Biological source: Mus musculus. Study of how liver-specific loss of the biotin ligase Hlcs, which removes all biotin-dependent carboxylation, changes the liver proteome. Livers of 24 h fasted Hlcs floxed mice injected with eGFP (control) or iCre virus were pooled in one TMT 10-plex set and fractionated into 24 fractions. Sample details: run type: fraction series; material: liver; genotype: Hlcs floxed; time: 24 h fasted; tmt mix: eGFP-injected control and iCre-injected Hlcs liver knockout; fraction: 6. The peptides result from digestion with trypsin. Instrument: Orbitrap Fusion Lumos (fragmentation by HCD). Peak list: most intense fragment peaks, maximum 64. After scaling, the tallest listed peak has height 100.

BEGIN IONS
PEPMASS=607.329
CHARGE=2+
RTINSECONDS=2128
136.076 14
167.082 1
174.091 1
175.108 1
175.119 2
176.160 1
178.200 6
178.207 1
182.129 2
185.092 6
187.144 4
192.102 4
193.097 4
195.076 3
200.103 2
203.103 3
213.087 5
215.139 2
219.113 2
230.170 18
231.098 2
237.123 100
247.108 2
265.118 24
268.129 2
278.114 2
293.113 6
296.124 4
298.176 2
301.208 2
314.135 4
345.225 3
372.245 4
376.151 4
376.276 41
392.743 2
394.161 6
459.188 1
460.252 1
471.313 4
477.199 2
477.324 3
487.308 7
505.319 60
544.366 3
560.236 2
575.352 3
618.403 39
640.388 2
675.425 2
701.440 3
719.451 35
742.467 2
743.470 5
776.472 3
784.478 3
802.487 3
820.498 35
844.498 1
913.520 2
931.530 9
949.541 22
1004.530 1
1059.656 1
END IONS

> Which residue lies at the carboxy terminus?
It is lysine (K).

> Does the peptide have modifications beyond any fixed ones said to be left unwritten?
Yes. Mods: a TMT 6/10/11-plex tag on K8.

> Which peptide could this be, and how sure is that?
* TYETTLEK(+229.16) (confidence 99%)

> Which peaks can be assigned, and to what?
  136.076 immonium Y
  175.108 int. TT-CO
  185.092 int. TT-H2O
  187.144 int. TL-CO
  203.103 int. TT
  213.087 int. ET-H2O
  215.139 int. TL
  230.170 tag ion
  231.098 int. ET
  237.123 a2
  247.108 b2-H2O
  265.118 b2
  293.113 int. YE
  376.151 b3-H2O
  376.276 y1
  394.161 b3
  477.199 b4-H2O
  487.308 y2-H2O
  505.319 y2
  618.403 y3
  701.440 y4-H2O
  719.451 y4
  802.487 y5-H2O
  820.498 y5
  931.530 y6-H2O
  949.541 y6